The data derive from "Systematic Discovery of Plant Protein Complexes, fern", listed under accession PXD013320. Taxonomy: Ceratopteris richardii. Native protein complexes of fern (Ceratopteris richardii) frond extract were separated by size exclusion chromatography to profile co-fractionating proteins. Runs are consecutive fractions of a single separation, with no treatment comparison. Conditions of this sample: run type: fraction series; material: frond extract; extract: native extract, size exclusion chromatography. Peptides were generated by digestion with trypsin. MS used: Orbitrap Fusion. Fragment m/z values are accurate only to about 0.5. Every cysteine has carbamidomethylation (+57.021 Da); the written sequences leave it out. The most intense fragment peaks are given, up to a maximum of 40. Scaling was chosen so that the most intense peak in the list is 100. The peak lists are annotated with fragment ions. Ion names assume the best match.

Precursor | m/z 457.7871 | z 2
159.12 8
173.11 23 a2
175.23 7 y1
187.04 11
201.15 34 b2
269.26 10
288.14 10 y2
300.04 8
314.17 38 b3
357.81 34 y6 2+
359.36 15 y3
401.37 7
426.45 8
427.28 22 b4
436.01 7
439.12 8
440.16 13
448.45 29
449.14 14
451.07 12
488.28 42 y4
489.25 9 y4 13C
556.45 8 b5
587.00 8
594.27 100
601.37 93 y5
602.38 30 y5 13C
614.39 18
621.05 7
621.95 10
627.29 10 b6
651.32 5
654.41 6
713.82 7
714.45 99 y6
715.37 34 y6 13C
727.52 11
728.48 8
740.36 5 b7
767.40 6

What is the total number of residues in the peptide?
Peptide length = 8 residues.

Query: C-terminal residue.
Arginine [R].

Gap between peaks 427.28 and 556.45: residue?
Observed 129.17, residue mass 129.04, matched to glutamate (E).

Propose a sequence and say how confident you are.
SLILEAIR, probability 99%

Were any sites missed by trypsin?
Missed sites: 0.

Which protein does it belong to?
NADP-dependent oxidoreductase domain-containing protein (KP509_06G069100, A0A8T2UPT4), residues 31 to 38.

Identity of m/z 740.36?
The ion observed at m/z 740.36 is b7. It represents the first 7 residues (SLILEAI), charge 1+.

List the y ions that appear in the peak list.
y1, y2, y3, y4, y5 and y6.